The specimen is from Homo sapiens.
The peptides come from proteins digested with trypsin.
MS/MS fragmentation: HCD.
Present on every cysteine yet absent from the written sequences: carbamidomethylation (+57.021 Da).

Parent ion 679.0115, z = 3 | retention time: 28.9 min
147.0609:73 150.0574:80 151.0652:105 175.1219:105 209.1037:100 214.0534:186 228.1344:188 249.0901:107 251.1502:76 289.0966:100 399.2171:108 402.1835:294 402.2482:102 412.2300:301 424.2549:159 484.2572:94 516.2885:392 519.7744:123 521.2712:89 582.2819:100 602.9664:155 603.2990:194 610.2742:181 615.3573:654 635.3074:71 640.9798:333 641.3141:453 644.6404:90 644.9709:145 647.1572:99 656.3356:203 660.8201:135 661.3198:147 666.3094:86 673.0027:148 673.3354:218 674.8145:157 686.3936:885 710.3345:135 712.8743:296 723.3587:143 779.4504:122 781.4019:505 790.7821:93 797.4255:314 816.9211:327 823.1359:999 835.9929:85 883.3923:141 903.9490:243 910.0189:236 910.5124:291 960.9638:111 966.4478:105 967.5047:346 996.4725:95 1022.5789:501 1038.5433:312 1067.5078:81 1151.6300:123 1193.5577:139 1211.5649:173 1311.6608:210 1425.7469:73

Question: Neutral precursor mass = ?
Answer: With 1.00728 as the proton mass, (m/z − 1.00728) × 3 = 2034.013 Da.

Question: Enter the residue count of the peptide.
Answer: It contains 19 residues.

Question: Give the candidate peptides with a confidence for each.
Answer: (me2)-INM(ox)AHLCIAGSHAVNGVAR, probability 0.90

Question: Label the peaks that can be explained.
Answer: y1 = 175.1219, internal AH = 209.1037, internal GVA = 228.1344, internal HL = 251.1502, internal CIAG = 402.1835, y4 = 402.2482, y8^2+ = 412.2300, y10^2+ = 484.2572, y5 = 516.2885, y11^2+ = 519.7744, y6 = 615.3573, y13^2+ = 656.3356, precursor-NH3^3+ = 673.3354, y7 = 686.3936, y14^2+ = 712.8743, y15^2+ = 781.4019, y16^2+ = 816.9211, y10 = 967.5047, y11 = 1038.5433, y12 = 1151.6300, y13 = 1311.6608

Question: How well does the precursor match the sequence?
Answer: Error -6.1 ppm vs. calculated m/z 679.0157.

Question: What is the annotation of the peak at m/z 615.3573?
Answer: Assignment for m/z 615.3573: y6, i.e. the last 6 residues (VNGVAR), charge 1+.

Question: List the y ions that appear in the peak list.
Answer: y1, y4, y5, y6, y7, y8, y10, y11, y12, y13, y14, y15 and y16.